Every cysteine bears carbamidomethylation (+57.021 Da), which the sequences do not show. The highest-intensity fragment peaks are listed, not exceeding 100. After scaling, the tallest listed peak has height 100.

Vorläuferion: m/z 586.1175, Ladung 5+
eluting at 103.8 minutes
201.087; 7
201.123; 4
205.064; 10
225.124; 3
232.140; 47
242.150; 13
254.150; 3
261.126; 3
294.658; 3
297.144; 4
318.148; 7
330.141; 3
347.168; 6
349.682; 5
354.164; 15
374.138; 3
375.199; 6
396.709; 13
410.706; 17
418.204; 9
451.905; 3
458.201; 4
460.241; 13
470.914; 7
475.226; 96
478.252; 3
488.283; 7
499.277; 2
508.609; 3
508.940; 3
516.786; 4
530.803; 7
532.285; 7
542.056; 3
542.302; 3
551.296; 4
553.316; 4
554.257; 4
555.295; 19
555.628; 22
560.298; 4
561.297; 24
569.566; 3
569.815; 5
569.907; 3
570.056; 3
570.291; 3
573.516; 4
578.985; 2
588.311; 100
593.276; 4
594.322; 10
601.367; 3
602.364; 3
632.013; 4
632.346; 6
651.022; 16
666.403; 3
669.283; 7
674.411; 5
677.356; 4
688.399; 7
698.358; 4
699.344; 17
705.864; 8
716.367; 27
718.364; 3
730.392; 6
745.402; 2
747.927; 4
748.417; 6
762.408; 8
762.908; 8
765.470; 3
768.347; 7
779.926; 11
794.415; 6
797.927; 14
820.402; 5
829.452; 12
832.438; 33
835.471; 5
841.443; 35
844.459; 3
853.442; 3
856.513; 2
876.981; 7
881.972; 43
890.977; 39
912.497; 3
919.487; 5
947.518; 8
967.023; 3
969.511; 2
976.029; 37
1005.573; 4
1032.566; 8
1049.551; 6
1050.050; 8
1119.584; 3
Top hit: SRPHDNIVISPHGIASVLGM(ox)LQLGADGR
Certainty: 99%
Next best: none found
Formula: C125H208N40O39S | Monoisotopic mass: 2925.5243 Da | Precursor mass error: +9.1 ppm | Cleavages seen: 22 of 27 | Residues whose order the peaks leave open: S1-H4, P11-H12, G27-R28
Fragment matches:
* 232.140 = y2+
* 347.168 = y3+
* 418.204 = y4+
* 475.226 = y5+
* 588.311 = y6+
* 294.658 = y6++
* 716.367 = y7+
* 829.452 = y8+
* 478.252 = b4+
* 593.276 = b5+
* 297.144 = b5++
* 354.164 = b6++
* 820.402 = b7+
* 410.706 = b7++
* 460.241 = b8++
* 1032.566 = b9+
* 516.786 = b9++
* 1119.584 = b10+
* 560.298 = b10++
* 677.356 = b12++
* 451.905 = b12+++
* 705.864 = b13++
* 470.914 = b13+++
* 762.408 = b14++
* 508.609 = b14+++
* 797.927 = b15++
* 532.285 = b15+++
* 841.443 = b16++
* 561.297 = b16+++
* 890.977 = b17++
* 594.322 = b17+++
* 947.518 = b18++
* 632.013 = b18+++
* 976.029 = b19++
* 651.022 = b19+++
* 1049.551 = b20++
* 330.141 = y3-NH3+
* 458.201 = y5-NH3+
* 698.358 = y7-H2O+
* 699.344 = y7-NH3+
* 349.682 = y7-H2O++
* 969.511 = y10-CH4SO+
* 551.296 = b10-H2O++
* 832.438 = b16-H2O++
* 881.972 = b17-H2O++
* 967.023 = b19-H2O++
* 201.123 = IS internal
* 205.064 = GM(ox) internal
* 242.150 = LQ internal
* 261.126 = M(ox)L internal
* 318.148 = LGM(ox) internal
* 508.940 = b14+++ isotope
* 632.346 = b18+++ isotope
* 762.908 = b14++ isotope
* 1050.050 = b20++ isotope

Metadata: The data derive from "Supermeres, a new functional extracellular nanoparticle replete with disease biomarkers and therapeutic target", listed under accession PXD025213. Source organism: Homo sapiens. Digestion enzyme: trypsin. Precursors were fragmented using HCD; instrument: Q Exactive Plus.